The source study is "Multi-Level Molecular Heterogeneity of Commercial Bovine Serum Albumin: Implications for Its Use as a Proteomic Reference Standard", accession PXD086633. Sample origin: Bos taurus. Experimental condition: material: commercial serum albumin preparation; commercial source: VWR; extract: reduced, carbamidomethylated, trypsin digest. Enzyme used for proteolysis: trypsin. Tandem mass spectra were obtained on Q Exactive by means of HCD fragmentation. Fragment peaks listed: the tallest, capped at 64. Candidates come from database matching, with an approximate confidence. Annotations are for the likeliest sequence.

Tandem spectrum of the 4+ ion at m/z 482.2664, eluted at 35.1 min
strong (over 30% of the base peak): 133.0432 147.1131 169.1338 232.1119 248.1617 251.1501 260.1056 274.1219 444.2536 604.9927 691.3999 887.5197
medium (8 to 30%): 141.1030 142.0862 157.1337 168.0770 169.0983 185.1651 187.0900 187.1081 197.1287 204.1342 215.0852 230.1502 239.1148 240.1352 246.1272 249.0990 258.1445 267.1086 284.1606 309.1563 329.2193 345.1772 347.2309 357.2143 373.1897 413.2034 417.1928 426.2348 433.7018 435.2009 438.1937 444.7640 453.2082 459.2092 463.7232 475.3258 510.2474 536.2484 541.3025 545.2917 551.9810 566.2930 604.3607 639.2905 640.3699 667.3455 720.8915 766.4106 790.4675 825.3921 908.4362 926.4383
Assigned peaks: y1 +K at 147.1131; y2 +T at 248.1617; y3 +V at 347.2309; y4 +K at 475.3258; y5 +E at 604.3607; y6 +S at 691.3999; y7 +V at 790.4675; y8 +P at 887.5197; y12(2+) at 720.8915; y15(3+) +C[+57.0215]VL at 604.9927; b2 +LC[+57.0215] at 274.1219; b3 +V at 373.1897; y2-18 at 230.1502; y3-18 at 329.2193; a2 at 246.1272; int(PVS) at 284.1606; int(SEK) at 345.1772; int(EKV) at 357.2143; int(PVSE) at 413.2034; int(HEK[+58.0055]-18) at 435.2009; int(HEK[+58.0055]) at 453.2082; int(C[+57.0215]VLH) at 510.2474; int(PVSEK) at 541.3025; int(LHEK[+58.0055]) at 566.2930; int(PVSEKV) at 640.3699; imm. C(cam) at 133.0432
Top candidate: LC[+57.0215]VLHEK[+58.0055]TPVSEKVTK
Certainty: 70%
Also possible: other, probability 30%